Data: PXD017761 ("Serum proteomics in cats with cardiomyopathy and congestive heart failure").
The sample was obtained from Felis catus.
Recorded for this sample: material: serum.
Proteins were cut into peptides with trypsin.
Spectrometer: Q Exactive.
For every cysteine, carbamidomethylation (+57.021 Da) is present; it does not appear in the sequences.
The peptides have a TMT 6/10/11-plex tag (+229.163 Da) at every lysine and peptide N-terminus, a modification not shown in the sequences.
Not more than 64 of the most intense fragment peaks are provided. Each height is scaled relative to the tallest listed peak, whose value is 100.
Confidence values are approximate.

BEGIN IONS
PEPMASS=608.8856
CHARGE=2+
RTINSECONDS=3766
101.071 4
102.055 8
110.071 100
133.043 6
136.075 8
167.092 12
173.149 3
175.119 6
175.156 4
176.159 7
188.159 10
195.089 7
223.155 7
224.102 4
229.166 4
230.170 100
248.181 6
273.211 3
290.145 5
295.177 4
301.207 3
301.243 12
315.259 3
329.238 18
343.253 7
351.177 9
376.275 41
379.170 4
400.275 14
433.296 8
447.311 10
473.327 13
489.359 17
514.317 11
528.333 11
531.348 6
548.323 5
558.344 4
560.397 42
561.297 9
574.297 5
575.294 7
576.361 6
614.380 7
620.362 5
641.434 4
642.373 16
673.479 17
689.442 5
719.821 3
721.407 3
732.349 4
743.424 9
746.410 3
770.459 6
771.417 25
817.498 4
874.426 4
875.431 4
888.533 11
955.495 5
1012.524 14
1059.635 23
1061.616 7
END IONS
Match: VAQLEAK
Reliability: 0.99
Alternatives: none
Formula: C49[13C]8H99N11[15N]2O15; Monoisotopic mass: 1215.7593 Da; Precursor mass error: -2.2 ppm; Organism: Felis catus; Observed mass: 1215.757 Da; Residues the ladder does not order: L4-E5
Assigned peaks: Imm-Q = 101.07, Imm-E = 102.06, intact tag = 230.17, a1 = 301.24, b1 = 329.24, y1 = 376.28, b2 = 400.28, y2 = 447.31, b3 = 528.33, y3-H2O = 558.34, y4 = 689.44, b5 = 770.46, y5 = 817.50, y6 = 888.53
Likely also present: LGNQEPSGHIALK (3+), giving y2 = 489.36, b3 = 514.32, y3 = 560.40, b4 = 642.37, y4 = 673.48, b5 = 771.42, b8 = 1012.52